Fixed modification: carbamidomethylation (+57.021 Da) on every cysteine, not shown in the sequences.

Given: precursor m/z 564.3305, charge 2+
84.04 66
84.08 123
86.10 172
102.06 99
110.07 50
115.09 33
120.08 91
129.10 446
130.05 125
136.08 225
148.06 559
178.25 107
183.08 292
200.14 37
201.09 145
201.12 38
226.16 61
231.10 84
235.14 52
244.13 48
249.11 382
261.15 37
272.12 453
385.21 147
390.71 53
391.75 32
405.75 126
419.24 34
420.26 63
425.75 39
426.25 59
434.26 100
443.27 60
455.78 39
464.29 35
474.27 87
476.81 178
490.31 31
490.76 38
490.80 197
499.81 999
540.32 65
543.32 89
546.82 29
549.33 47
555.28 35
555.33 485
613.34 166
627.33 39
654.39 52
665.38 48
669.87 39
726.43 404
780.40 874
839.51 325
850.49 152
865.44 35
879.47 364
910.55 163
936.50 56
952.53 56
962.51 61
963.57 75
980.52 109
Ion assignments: {"148.06": "y1+", "261.15": "y2+", "474.27": "y4+", "464.29": "y8++", "499.81": "y9++", "130.05": "b1+", "201.09": "b2+", "272.12": "b3+", "385.21": "b4+", "654.39": "b6+", "405.75": "b7++", "434.26": "b8++", "490.80": "b9++", "613.34": "y5-NH3+", "726.43": "y6-NH3+", "839.51": "y7-NH3+", "420.26": "y7-NH3++", "910.55": "y8-NH3+", "455.78": "y8-NH3++", "183.08": "b2-H2O+", "850.49": "b8-NH3+", "425.75": "b8-NH3++", "963.57": "b9-NH3+", "102.06": "a1+", "244.13": "a3+", "555.33": "parent-H2O++", "84.04": "Imm-E-H2O", "86.10": "Imm-L/I"}
Assignment: (ac)-SAALLRRGLE
Confidence: 99%
PTMs: acetylation on the N-terminus
Formula: C48H86N16O15
Monoisotopic mass: 1126.6459 Da
Error: +0.5 ppm
Matched intensity: 58%
Protein: Active regulator of SIRT1 (RPS19BP1, Q86WX3)
Residues: 2-11
Measured neutral mass: 1126.646 Da
Residues whose order the peaks leave open: L5-R6

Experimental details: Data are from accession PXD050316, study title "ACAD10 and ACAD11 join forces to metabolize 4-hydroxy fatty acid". Sample species: Homo sapiens. The study examines how ACAD10 and ACAD11 metabolize 4-hydroxy fatty acids and how ACAD10 is internally cleaved during maturation. This dataset contains proteomic analysis of HA-tagged ACAD10 pulled down from HepG2 cells, used to map the internal cleavage site of ACAD10 by searching with trypsin or GluC (semi-specific) digestion settings. Sample details: material: cell lysate affinity pull-down; extract: anti-HA pull-down. Digest: Glu-C. Spectra were acquired by HCD fragmentation; the instrument was Orbitrap Fusion Lumos.